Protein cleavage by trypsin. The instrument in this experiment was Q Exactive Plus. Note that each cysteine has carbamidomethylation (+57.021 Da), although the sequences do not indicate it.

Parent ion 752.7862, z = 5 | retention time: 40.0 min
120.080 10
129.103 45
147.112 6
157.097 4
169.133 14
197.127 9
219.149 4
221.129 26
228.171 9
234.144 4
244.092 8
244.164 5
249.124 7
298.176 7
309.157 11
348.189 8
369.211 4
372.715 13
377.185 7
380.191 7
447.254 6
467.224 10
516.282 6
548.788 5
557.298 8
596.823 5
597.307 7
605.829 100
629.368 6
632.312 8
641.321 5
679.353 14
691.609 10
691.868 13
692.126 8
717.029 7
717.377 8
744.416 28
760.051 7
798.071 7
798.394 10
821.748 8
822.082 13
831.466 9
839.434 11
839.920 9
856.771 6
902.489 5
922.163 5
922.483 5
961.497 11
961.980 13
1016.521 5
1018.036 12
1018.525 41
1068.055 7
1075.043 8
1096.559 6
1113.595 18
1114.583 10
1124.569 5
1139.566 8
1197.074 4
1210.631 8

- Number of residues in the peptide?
  Its length is 34 residues.

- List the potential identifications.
  VKGYPIWHDPNRVDPFLNENASPPNASPSIVNSK, 99%

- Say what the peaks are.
  120.080 [imm. F] | 129.103 [y1-H2O] | 147.112 [y1] | 228.171 [b2] | 234.144 [y2] | 244.092 [internal NE] | 298.176 [internal PSI] | 309.157 [internal PPN] | 348.189 [y3] | 372.715 [y7^2] | 380.191 [internal PPNA] | 447.254 [y4] | 467.224 [internal PPNAS] | 548.788 [b9^2] | 557.298 [y11^2] | 596.823 [y12-H2O^2] | 597.307 [b10^2] | 605.829 [y12^2] | 629.368 [y6-H2O] | 641.321 [b16^3] | 679.353 [internal PNRVDP] | 717.029 [b18^3] | 744.416 [y7] | 760.051 [b19^3] | 798.071 [b20^3] | 821.748 [b21^3] | 822.082 [b21^3 13C] | 831.466 [y8] | 839.434 [b14^2] | 902.489 [y9] | 961.497 [b16^2] | 1016.521 [y10] | 1018.036 [b17^2] | 1075.043 [b18^2] | 1096.559 [b9] | 1113.595 [y11] | 1139.566 [b19^2] | 1210.631 [y12]

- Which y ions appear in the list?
  y1, y2, y3, y4, y7, y8, y9, y10, y11 and y12.

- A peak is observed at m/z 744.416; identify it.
  m/z 744.416 is due to y7, that is, the last 7 residues (PSIVNSK), charge 1+.

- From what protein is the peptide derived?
  Glycerate dehydrogenase HPR, peroxisomal (HPR, Q9C9W5), residues 344 to 377; the same sequence is also encoded elsewhere (other genes: 2).

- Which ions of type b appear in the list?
  b2, b9, b10, b14, b16, b17, b18, b19, b20 and b21.